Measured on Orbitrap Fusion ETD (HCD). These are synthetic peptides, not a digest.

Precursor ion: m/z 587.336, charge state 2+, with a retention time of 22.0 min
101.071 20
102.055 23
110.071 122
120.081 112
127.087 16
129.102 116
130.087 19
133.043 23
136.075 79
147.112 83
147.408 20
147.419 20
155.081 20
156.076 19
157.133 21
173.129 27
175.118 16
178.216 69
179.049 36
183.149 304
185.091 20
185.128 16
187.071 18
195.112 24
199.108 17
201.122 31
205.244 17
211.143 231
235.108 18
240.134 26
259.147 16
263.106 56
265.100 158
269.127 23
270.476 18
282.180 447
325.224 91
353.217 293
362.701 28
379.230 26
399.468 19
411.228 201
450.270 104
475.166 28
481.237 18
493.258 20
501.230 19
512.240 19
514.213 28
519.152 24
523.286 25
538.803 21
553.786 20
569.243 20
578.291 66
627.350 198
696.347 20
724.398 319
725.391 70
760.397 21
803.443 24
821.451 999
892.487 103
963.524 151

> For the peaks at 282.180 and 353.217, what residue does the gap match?
The gap is 71.037, which matches alanine (A), residue mass 71.037.

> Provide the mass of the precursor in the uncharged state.
Subtract 1.00728 from the m/z and multiply the result by 2: 1172.657 Da.

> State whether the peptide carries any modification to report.
No, none.

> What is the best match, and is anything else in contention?
PLAAPPPPGASAK
Confidence: 99%

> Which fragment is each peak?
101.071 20 ?
102.055 23 ?
110.071 122 ?
120.081 112 ?
127.087 16 internal PG-CO
129.102 116 y1-H2O+
130.087 19 y1-NH3+
133.043 23 ?
136.075 79 ?
147.112 83 y1+
147.408 20 ?
147.419 20 ?
155.081 20 internal PG
156.076 19 ?
157.133 21 internal LA-CO
173.129 27 ?
175.118 16 ?
178.216 69 ?
179.049 36 ?
183.149 304 a2+
185.091 20 ?
185.128 16 internal LA
187.071 18 ?
195.112 24 internal PP
199.108 17 ?
201.122 31 y2-NH3+
205.244 17 ?
211.143 231 b2+
235.108 18 ?
240.134 26 internal AAP
259.147 16 ?
263.106 56 ?
265.100 158 ?
269.127 23 ?
270.476 18 ?
282.180 447 b3+
325.224 91 a4+
353.217 293 b4+
362.701 28 y8++
379.230 26 ?
399.468 19 ?
411.228 201 y9++
450.270 104 b5+
475.166 28 ?
481.237 18 internal PPGASA
493.258 20 ?
501.230 19 ?
512.240 19 ?
514.213 28 ?
519.152 24 ?
523.286 25 ?
538.803 21 y12++
553.786 20 ?
569.243 20 ?
578.291 66 ?
627.350 198 y7+
696.347 20 ?
724.398 319 y8+
725.391 70 y8+ isotope
760.397 21 ?
803.443 24 y9-H2O+
821.451 999 y9+
892.487 103 y10+
963.524 151 y11+